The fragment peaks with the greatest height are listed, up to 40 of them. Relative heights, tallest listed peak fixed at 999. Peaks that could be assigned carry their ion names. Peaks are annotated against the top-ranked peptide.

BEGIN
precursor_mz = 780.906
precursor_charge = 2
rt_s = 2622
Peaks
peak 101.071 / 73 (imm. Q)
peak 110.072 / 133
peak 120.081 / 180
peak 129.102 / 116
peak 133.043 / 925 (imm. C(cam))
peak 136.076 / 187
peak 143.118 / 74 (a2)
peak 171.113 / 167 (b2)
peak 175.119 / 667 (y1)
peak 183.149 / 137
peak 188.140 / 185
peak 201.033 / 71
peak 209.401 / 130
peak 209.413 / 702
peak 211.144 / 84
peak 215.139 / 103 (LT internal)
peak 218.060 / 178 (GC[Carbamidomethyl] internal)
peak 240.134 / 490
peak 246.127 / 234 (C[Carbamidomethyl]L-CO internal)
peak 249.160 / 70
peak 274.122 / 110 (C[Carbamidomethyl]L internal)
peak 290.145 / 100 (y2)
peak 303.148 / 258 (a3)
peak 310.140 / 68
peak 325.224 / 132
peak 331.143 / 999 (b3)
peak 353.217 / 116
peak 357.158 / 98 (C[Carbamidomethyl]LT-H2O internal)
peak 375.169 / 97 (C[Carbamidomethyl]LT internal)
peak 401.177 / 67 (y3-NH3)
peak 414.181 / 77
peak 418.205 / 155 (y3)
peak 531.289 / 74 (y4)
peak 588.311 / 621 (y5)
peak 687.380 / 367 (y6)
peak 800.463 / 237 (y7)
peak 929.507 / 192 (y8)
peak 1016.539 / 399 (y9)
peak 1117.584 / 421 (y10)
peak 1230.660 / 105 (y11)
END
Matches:
1. LGC[Carbamidomethyl]LTSEIVGLQDR, confident, 99%
Chemical formula: C65H113N19O23S | Calculated monoisotopic mass: 1559.7977 Da | Explained intensity: 70% | Backbone bonds with an ion: 12 of 13

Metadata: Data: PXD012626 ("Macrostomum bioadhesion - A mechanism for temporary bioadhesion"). The sample was prepared from Macrostomum lignano. Sample conditions: strain: DV1. Enzyme: trypsin. Recorded with HCD fragmentation (instrument: Q Exactive).